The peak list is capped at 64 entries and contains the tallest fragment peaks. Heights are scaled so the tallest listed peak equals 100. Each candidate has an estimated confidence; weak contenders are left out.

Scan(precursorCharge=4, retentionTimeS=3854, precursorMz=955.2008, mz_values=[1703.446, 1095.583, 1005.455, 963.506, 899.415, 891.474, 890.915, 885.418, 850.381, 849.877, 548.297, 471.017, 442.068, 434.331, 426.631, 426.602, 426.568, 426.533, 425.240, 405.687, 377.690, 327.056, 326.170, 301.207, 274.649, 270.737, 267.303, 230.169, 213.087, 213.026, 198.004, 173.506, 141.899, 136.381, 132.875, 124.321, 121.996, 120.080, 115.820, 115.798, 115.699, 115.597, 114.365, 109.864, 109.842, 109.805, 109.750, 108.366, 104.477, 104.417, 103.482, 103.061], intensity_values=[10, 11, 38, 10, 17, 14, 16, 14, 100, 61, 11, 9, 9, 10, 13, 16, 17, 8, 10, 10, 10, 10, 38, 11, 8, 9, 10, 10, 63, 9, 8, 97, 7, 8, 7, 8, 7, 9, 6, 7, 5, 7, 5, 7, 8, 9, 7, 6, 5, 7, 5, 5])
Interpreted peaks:
891.474,y6
1095.583,b8
548.297,b8^2
849.877,b13^2
899.415,b14^2
1005.455,b16^2
425.240,b6-H2O^2
326.170,int. PDL
120.080,Imm-F
230.169,whole tag
850.381,b13^2+i
Shortlist:
1. APK[TMT6plex]PEDIDEEDDDVPDLVENFDEASK[TMT6plex]NEAN, probability 0.60
Precursor neutral mass: 3816.774 Da

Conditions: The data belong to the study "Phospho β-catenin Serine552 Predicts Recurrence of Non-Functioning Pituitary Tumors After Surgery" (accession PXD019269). Species: Homo sapiens. The sample: material: pituitary tumour tissue; clinical group: non-functioning pituitary tumour; extract: TiO2 phosphopeptide enrichment; tmt channels: non-invasive/non-recurrent (126), invasive (127, 129), recurrent (130); fraction: bRPLC fraction 1. Digestion protease: trypsin. Fragmentation: HCD; instrument: LTQ Orbitrap.